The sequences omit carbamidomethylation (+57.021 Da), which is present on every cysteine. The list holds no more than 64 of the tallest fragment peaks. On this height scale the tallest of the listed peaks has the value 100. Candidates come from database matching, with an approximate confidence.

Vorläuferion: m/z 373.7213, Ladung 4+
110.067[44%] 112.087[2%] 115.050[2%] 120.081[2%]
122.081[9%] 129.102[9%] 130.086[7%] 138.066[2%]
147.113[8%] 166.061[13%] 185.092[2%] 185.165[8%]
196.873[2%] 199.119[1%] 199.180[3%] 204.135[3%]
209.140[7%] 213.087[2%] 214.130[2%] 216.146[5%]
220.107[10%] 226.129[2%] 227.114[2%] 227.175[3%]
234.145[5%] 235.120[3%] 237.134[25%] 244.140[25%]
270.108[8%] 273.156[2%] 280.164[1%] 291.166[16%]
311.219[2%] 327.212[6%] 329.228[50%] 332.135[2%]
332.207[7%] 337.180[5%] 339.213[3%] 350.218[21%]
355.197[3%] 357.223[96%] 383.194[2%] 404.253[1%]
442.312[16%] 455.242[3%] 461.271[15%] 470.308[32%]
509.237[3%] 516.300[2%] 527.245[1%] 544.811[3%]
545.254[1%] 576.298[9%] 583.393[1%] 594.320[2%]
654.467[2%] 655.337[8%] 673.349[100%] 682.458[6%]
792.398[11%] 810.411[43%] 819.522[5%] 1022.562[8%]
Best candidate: RSLLLVHPDGLGSK
Probability: 99%
Elemental formula: C66H114N20O19; Calculated mass: 1490.8569 Da; Precursor error: -0.5 ppm; Intensity explained: 82%; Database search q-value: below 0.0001; Protein: Pyruvate decarboxylase (SMACR_04539, A0A8S8ZR47); Residues: 529-542; Observed mass: 1490.856 Da
Marked peaks:
112.09  R-NH3 immonium
129.10  y1-H2O+
130.09  y1-NH3+
147.11  y1+
185.09  int. PD-CO
199.18  int. LL-CO
209.14  int. VH-CO
213.09  int. PD
216.15  a2+
226.13  b2-H2O+
227.11  b2-NH3+
227.18  int. LL
234.15  y2+
235.12  int. HP
237.13  int. VH
244.14  b2+
270.11  int. PDG
273.16  y3-H2O+
291.17  y3+
329.23  a3+
337.18  y7++
339.21  b3-H2O+
350.22  int. LVH
357.22  b3+
383.19  int. PDGL
404.25  y4+
442.31  a4+
455.24  y9++
461.27  y5+
470.31  b4+
516.30  b9++
527.25  int. PDGLGS
544.81  b10++
576.30  y6+
583.39  b5+
654.47  a6+
655.34  y7-H2O+
673.35  y7+
682.46  b6+
792.40  y8-H2O+
810.41  y8+
819.52  b7+
1022.56  y10+

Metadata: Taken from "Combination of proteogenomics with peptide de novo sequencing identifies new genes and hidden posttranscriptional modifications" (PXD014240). The sample under study is from Sordaria macrospora. Experimental condition: strain: R19027 (wild type); genotype: wild type; genome: PRJNA391581; material: mycelium; time: 7 days; medium: BMM liquid medium; method: trypsin digestion, pH 8. Digestion of the proteins employed trypsin.